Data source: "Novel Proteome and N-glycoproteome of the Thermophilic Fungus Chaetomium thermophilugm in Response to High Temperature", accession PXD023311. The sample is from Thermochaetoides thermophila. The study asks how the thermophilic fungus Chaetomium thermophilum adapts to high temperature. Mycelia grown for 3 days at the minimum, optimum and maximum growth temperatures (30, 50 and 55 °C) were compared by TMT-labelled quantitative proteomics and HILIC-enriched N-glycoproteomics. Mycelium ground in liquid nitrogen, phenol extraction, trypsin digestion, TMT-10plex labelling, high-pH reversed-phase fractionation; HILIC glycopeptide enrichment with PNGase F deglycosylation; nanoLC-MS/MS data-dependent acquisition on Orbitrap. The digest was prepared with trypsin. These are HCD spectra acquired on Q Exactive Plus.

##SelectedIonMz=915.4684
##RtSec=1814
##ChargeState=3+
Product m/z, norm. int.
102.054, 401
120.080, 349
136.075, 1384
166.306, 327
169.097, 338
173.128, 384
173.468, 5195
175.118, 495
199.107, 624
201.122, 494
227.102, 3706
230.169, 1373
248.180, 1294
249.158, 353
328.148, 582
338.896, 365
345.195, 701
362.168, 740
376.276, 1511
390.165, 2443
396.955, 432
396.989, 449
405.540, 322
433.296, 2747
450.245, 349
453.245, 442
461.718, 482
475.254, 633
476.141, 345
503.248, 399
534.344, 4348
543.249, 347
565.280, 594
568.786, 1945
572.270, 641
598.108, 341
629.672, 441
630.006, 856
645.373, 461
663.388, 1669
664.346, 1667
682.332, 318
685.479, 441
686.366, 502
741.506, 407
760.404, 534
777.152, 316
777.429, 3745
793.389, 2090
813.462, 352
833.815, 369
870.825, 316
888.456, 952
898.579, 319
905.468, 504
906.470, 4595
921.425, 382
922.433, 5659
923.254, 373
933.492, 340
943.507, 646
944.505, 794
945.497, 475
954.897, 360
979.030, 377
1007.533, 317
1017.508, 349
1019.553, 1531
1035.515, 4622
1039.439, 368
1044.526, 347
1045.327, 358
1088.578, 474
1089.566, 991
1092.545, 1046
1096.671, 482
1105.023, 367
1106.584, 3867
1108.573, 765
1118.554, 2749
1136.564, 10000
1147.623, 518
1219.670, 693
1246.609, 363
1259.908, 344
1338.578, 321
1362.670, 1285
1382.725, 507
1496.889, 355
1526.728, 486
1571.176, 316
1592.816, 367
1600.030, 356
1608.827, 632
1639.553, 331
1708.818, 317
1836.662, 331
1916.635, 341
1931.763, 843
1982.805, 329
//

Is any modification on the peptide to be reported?
Yes, the peptide has a TMT 6/10/11-plex tag on the N-terminus and a TMT 6/10/11-plex tag on K20.

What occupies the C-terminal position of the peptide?
Lysine, written K.

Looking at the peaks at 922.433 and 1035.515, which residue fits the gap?
That is a gap of 113.082, so it matches leucine or isoleucine (L/I) (residue mass 113.084).

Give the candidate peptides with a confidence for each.
#1 (+229.16)-DYGVEELTPEYISIENETGK(+229.16): 0.99

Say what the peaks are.
imm E = 102.054; imm Y = 136.075; internal-IS-CO = 173.128; internal-TP = 199.107; internal-IS = 201.122; internal-PE = 227.102; tag ion = 230.169; internal-TPE = 328.148; b1 = 345.195; y1 = 376.276; internal-PEY = 390.165; y2 = 433.296; internal-PEYI = 503.248; y3 = 534.344; b3 = 565.280; y4-H2O = 645.373; y4 = 663.388; b4 = 664.346; y5-NH3 = 760.404; y5 = 777.429; b5 = 793.389; y6-H2O = 888.456; y6 = 906.470; b6 = 922.433; b7-H2O = 1017.508; y7 = 1019.553; b7 = 1035.515; y8-H2O = 1088.578; y8-NH3 = 1089.566; y8 = 1106.584; a8 = 1108.573; b8-H2O = 1118.554; b8 = 1136.564; y9 = 1219.670; b10 = 1362.670; y10 = 1382.725; y12 = 1608.827

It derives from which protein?
Putative phosphatidylinositol transporter protein (CTHT_0069640, G0SHD5, Chaetomium thermophilum), residues 94 to 113.

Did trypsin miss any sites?
There are none.

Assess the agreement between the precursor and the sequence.
The theoretical value, m/z 915.4688, yields a relative error of -0.4 ppm.